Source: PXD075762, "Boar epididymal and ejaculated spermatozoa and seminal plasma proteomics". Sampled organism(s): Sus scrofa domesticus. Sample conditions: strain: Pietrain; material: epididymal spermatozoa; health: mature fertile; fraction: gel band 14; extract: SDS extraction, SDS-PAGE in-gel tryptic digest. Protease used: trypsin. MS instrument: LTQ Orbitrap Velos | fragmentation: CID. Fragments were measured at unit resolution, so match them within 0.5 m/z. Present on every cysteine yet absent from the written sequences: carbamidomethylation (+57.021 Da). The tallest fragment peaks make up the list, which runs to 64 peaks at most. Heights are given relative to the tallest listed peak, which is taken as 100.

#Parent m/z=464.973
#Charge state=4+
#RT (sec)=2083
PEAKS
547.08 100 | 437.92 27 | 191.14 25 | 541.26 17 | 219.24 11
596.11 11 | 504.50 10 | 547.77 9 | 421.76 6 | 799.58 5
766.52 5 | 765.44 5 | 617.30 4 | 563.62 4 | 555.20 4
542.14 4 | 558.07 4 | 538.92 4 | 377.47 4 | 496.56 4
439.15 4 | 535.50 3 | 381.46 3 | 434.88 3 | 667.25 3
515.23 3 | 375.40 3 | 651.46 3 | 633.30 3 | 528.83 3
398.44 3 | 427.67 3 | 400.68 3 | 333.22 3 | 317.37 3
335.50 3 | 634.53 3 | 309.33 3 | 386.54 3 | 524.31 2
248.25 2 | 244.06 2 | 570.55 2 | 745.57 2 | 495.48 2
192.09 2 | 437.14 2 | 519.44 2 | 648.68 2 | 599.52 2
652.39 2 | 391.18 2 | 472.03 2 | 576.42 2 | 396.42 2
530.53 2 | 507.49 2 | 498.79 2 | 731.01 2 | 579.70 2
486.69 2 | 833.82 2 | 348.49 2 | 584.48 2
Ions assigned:
333.22 → y3 +SAR
633.30 → y5 +HY
437.92 → y8++ +LGA
504.50 → y13+++
547.08 → y14+++ +Q
596.11 → y15+++ +F
219.24 → b2 +AF
191.14 → a2
541.26 → y14-H2O+++ or y14-NH3+++
Match: AFQDRYSDLGAHYSAR, probability 0.99
PTMs: none; Theoretical neutral mass: 1855.8602 Da; Explained intensity: 56%; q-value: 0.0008; Order taken from the database: D4-D8, L9-A11, H12-Y13, S14-R16